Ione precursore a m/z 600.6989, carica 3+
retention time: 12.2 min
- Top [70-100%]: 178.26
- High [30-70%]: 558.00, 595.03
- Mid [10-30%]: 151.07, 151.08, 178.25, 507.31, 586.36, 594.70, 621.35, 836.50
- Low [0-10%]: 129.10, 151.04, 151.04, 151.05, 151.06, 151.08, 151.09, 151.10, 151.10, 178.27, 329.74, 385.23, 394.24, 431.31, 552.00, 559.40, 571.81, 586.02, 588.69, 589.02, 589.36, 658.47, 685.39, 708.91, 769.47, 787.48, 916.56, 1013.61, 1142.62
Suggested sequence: KVRKSSTPEEVKKRK, probability 99%
Modifications: none | Molecular formula: C77H142N26O23 | Monoisotopic mass: 1799.0741 Da | Mass error: +0.4 ppm | Matched intensity: 55% | Species: Homo sapiens | Measured neutral mass: 1799.075 Da
Fragment matches:
y1-H2O: 129.10
y5^2+: 329.74
b7-H2O^2+: 385.23
b7^2+: 394.24
y3: 431.31
y8^2+: 507.31
y14^3+: 558.00
y4: 559.40
b10^2+: 571.81
parent-H2O^3+: 594.70
parent-NH3^3+: 595.03
b11^2+: 621.35
y5: 658.47
b12^2+: 685.39
y12^2+: 708.91
b7-H2O: 769.47
b7: 787.48
y14^2+: 836.50
y7: 916.56
y8: 1013.61
b10: 1142.62

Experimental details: Biological source: Homo sapiens. Conditions of this sample: material: brain tumor tissue; clinical group: medulloblastoma; extract: HLA class II immunoprecipitation (Tü39 and L243). Peptides analyzed as is, no protease digest. Acquisition: HCD on Orbitrap Fusion Lumos.